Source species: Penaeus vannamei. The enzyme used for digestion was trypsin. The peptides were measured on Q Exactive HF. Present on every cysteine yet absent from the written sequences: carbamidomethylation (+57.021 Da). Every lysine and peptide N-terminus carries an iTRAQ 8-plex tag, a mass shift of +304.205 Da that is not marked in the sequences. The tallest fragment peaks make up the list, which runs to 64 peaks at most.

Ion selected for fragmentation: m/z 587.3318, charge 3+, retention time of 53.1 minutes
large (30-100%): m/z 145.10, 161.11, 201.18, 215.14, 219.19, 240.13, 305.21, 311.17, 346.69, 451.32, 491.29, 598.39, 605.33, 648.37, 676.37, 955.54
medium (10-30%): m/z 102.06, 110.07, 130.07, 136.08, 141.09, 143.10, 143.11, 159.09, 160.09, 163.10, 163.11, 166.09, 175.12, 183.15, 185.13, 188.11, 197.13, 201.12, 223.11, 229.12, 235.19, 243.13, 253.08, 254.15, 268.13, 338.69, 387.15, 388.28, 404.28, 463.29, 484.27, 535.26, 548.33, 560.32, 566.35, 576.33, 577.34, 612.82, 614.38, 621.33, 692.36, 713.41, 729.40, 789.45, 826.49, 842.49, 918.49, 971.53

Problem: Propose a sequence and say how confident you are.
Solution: WNSIELDKF
Reliability: almost certain, 99%

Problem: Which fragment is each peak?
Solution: Imm-E at 102.06 | Imm-W at 159.09 | y1 at 166.09 | tag ion at 305.21 | a1 at 463.29 | b1 at 491.29 | a2 at 577.34 | y2 at 598.39 | b2 at 605.33 | b3 at 692.36 | y3 at 713.41 | y4 at 826.49 | y5 at 955.54